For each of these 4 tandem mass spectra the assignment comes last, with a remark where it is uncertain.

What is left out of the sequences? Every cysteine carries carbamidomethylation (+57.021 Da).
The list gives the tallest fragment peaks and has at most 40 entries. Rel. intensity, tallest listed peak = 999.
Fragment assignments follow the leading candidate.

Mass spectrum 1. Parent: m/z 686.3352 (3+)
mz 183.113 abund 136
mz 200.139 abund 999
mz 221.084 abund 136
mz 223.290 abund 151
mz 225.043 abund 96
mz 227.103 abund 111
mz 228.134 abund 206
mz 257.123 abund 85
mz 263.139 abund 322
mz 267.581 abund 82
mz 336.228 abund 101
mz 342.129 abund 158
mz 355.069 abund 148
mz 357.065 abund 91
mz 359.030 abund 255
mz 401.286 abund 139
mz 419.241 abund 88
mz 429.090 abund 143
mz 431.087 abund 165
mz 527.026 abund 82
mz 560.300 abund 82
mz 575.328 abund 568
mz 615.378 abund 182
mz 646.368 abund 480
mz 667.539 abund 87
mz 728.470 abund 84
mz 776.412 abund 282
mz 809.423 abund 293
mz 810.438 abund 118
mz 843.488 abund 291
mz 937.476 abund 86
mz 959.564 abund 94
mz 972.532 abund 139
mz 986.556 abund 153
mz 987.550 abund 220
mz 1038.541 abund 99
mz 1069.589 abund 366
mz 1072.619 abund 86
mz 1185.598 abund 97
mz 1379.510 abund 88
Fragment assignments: [(200.14, "a2"), (228.13, "b2"), (257.12, "QQ internal"), (263.14, "y2"), (419.24, "y3"), (575.33, "y5"), (646.37, "y6"), (809.42, "y7"), (937.48, "y8"), (1038.54, "y9"), (1185.60, "y10")]
Best candidate: NIADMAQQFTQYAGVRPF
Estimated confidence: high, 99%
Calculated mass: 2055.9836 Da
Matched intensity: 44%
Bonds covered: 9 of 17
Precursor neutral mass: 2055.984 Da
Cleavage: one end was not made by the enzyme

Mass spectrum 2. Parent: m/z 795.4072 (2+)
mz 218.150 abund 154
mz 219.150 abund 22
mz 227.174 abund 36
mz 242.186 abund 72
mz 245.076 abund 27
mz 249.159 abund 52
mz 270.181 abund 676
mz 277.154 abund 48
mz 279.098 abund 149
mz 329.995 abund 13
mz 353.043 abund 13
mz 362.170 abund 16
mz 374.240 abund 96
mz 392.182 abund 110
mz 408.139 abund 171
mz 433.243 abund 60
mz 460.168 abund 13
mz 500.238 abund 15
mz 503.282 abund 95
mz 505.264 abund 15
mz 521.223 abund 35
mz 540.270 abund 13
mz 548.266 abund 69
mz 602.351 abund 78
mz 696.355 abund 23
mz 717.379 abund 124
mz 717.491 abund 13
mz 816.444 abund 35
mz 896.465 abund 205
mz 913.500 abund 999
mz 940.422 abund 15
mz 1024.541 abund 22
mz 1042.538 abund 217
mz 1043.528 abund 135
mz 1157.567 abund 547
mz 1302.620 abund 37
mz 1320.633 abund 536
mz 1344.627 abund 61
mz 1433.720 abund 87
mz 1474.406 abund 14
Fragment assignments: [(218.15, "y2"), (242.19, "a2"), (245.08, "DE internal"), (249.16, "IY-CO internal"), (270.18, "b2"), (277.15, "IY internal"), (279.10, "YD internal"), (374.24, "y4"), (392.18, "IYD internal"), (408.14, "YDE internal"), (433.24, "b3"), (503.28, "y5"), (521.22, "IYDE internal"), (540.27, "PVDVE internal"), (548.27, "b4"), (602.35, "y6"), (717.38, "y7"), (816.44, "y8"), (896.47, "y9-NH3"), (913.50, "y9"), (1042.54, "y10"), (1157.57, "y11"), (1302.62, "y12-H2O"), (1320.63, "y12"), (1433.72, "y13")]
Best candidate: [Carbamyl]-LIYDEPVDVEGVAK
Estimated confidence: medium, 80%
Precursor neutral mass: 1588.800 Da

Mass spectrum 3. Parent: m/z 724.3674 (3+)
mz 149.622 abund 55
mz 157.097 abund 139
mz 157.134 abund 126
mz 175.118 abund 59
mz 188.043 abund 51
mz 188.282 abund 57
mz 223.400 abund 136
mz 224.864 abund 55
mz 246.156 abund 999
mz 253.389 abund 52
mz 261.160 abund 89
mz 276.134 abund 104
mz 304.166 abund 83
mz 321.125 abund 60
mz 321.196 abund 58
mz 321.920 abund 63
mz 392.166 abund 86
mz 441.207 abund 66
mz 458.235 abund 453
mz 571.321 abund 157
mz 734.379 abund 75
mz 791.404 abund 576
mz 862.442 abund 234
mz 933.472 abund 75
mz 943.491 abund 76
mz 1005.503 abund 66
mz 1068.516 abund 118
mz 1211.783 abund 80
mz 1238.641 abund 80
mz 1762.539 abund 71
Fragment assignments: [(157.10, "b1"), (175.12, "y1"), (246.16, "y2"), (276.13, "FQ internal"), (304.17, "b2"), (441.21, "y4-NH3"), (458.24, "y4"), (571.32, "y5"), (734.38, "y6"), (791.40, "y7"), (862.44, "y8"), (933.47, "y9"), (1068.52, "b9")]
Best candidate: [Carbamyl]-IFQVDDHIGVAAAGYIPDAR
Estimated confidence: fairly high, 85%
Calculated mass: 2170.0807 Da
Matched intensity: 71%
Bonds covered: 11 of 19
Precursor neutral mass: 2170.080 Da

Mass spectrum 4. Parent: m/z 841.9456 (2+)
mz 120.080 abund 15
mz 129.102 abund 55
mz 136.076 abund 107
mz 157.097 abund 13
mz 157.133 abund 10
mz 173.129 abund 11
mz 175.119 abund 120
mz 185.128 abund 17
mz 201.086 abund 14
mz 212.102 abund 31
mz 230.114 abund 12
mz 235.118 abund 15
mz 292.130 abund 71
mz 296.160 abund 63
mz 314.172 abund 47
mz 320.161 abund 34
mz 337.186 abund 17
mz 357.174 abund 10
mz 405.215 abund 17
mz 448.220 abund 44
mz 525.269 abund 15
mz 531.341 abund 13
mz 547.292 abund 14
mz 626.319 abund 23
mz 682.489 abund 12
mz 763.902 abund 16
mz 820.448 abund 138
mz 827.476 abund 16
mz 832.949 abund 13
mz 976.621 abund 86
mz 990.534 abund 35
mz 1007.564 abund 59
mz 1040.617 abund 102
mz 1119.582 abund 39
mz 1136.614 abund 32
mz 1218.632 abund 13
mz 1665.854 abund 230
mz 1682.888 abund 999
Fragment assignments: [(129.10, "a1"), (136.08, "imm. Y"), (157.10, "b1"), (175.12, "y1"), (296.16, "AIE-H2O internal"), (314.17, "AIE internal"), (320.16, "b2"), (448.22, "b3"), (531.34, "y4"), (547.29, "b4"), (763.90, "y12(2+)"), (827.48, "y7-NH3"), (832.95, "parent-H2O(2+)"), (990.53, "y8-NH3"), (1007.56, "y8"), (1119.58, "y9-NH3"), (1136.61, "y9"), (1682.89, "parent")]
Best candidate: [Carbamyl]-LYQVEYAIETVRR
Estimated confidence: fairly high, 90%
Calculated mass: 1681.8788 Da
Matched intensity: 67%
Bonds covered: 7 of 12
Precursor neutral mass: 1681.877 Da

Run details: Sampled organism(s): Nitrososphaera viennensis EN76. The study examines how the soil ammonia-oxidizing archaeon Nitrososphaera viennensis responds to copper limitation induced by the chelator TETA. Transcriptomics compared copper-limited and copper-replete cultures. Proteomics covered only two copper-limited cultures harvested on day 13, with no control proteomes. enzyme=trypsin. The instrument in this experiment was Q Exactive Plus. Peaks come from MaxQuant's processed lists, in which most multiply charged fragments are given as 1+.